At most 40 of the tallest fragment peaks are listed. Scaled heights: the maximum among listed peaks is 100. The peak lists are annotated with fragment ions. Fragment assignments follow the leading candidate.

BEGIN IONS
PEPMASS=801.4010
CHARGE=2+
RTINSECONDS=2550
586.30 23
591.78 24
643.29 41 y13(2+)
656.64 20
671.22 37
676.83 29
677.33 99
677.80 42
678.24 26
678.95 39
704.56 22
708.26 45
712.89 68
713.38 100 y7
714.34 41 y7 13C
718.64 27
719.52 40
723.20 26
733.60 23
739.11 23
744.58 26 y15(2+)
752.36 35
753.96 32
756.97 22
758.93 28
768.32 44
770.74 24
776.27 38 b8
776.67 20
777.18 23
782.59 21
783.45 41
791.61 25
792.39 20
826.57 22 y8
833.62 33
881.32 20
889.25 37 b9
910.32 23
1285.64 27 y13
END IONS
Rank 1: NDSPCGTTIGPILASR
Reliability: 70%

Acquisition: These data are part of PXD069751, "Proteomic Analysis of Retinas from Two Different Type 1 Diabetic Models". In terms of species, the sample is from Mus musculus. Experimental condition: material: retina. The enzyme used for digestion was trypsin. Instrument: Orbitrap Eclipse; fragmentation: CID. Fragments were measured at unit resolution, so match them within 0.5 m/z.